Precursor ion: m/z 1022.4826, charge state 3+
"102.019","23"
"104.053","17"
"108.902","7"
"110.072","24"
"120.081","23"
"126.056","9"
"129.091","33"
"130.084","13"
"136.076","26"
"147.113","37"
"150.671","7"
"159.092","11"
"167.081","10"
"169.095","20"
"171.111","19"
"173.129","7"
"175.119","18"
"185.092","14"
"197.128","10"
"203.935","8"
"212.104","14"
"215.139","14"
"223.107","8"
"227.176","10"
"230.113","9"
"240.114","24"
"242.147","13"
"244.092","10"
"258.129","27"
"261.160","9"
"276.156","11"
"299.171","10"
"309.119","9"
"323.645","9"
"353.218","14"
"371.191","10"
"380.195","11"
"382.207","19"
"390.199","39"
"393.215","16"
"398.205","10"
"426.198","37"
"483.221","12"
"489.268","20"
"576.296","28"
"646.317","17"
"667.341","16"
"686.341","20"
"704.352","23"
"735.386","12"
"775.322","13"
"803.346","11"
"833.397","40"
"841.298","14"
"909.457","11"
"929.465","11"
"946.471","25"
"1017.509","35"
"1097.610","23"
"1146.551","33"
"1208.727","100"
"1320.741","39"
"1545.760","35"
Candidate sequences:
  QQSVIELDTPSMTTEQMEALEQSVNEK 90%
Elemental formula: C126H209N33O51S2 | Theoretical neutral mass: 3064.4217 Da | Precursor mass error: +1.4 ppm | Backbone bonds with an ion: 10 of 26 | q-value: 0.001 | Neutral mass: 3064.426 Da | Order not shown by the fragments: Q1-M17
Interpreted peaks:
- 147.113: y1
- 276.156: y2
- 390.199: y3
- 489.268: y4
- 576.296: y5
- 704.352: y6
- 833.397: y7
- 946.471: y8
- 1017.509: y9
- 1146.551: y10
- 130.084: y1-NH3
- 686.341: y6-H2O
- 929.465: y8-NH3
- 426.198: b4-NH3
- 667.341: b6-H2O
- 371.191: LEQ internal
- 104.053: immonium M

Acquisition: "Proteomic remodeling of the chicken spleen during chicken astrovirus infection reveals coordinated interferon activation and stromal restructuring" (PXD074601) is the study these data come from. The sample under study is from Gallus gallus. Sample conditions: strain: specific-pathogen-free White Leghorn; material: spleen; time: 4 days post-infection. The proteins had been digested by trypsin. Measured on Q Exactive.